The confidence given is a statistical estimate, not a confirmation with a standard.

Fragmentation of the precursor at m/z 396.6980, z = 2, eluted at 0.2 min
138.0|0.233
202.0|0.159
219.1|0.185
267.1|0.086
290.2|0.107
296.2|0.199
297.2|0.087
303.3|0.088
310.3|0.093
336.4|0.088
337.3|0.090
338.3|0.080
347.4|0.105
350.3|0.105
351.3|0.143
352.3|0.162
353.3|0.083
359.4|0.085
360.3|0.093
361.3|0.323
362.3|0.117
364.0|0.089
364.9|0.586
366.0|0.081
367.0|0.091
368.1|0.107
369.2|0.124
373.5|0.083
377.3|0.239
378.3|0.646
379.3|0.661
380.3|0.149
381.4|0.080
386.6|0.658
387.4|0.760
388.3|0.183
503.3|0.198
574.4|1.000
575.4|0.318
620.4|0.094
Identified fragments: 303.3 = y3 +GVK; 503.3 = y5 +AE; 574.4 = y6 +A; 219.1 = b2 +AM(ox); 290.2 = b3 +A; 361.3 = y7++ or b4; 387.4 = parent-H2O++; 575.4 = y6 isotope
Top candidate: AM(ox)AAEGVK (secure)
Mods: oxidation on M2
Chemical formula: C32H57N9O12S
Calculated monoisotopic mass: 791.3847 Da
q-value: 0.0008
Observed mass: 791.381 Da
Residues the ladder does not order: A1-M2, A4-E5, G6-K8

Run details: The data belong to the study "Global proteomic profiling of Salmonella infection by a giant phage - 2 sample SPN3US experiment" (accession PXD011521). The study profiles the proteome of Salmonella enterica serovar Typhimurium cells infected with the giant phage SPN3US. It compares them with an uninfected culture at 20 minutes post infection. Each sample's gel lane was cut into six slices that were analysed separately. The protease here was trypsin. Measurements were performed with LTQ Orbitrap Velos as the instrument. Fragment m/z values are accurate only to about 0.5.